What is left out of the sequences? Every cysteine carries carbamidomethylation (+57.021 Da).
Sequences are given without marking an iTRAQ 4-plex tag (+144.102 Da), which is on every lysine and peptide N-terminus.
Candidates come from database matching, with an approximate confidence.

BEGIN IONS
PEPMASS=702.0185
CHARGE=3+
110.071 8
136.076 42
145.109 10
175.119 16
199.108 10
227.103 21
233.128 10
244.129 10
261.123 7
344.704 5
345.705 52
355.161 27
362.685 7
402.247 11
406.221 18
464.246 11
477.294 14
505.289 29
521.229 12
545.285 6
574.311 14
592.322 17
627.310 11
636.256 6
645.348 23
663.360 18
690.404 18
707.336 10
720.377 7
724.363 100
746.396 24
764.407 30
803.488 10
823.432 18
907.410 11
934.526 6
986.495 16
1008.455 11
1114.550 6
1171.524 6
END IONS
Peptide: FNVSATPEQYVPYSTTR 99%
Modified residues: only the fixed ones; Precursor mass error: -2.8 ppm; Share of listed intensity explained: 74%; Backbone bonds with an ion: 12 of 16
Annotated peaks: imm(Y) 136.076, whole tag 145.109, y1+ 175.119, internal TP 199.108, internal PE 227.103, internal PY-CO 233.128, internal PY 261.123, internal PEQ 355.161, y6++ 362.685, b2+ 406.221, y4+ 464.246, a3+ 477.294, b3+ 505.289, b4-H2O+ 574.311, b4+ 592.322, y5+ 627.310, b5-H2O+ 645.348, b5+ 663.360, y6-NH3+ 707.336, y6+ 724.363, b6-H2O+ 746.396, b6+ 764.407, y7+ 823.432, y8+ 986.495, y9+ 1114.550

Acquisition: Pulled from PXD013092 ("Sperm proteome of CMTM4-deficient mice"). This sample is of Mus musculus origin. Recorded for this sample: material: sperm; itraq mix: Cmtm4 knockout and wild type. Proteins were subjected to digestion with trypsin. Instrument for these spectra: Q Exactive.